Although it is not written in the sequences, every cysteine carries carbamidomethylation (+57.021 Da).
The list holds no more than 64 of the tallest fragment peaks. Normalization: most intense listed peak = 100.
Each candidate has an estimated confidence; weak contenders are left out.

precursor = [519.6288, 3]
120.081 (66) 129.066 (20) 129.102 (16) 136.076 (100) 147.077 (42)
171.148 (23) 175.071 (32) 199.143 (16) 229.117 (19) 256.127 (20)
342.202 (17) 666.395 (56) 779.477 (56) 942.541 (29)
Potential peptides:
* SSVVELYISYLRK, probability 0.90
Modified residues: none | Calculated mass: 1555.8610 Da | Explained intensity: 83% | Bonds covered: 4 of 12 | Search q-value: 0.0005 | Precursor neutral mass: 1555.865 Da
Labelled peaks: 129.10 is y1-H2O | 136.08 is immonium Y | 147.08 is a2 | 171.15 is internal VV-CO | 175.07 is b2 | 199.14 is internal VV | 229.12 is internal VE | 256.13 is b3-H2O | 342.20 is internal VEL | 666.40 is y5 | 779.48 is y6 | 942.54 is y7

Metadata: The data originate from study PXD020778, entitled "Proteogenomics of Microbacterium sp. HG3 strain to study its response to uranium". Taxon: Microbacterium sp. The sample: strain: HG3. Proteolytic enzyme: trypsin. MS/MS acquired on Q Exactive HF.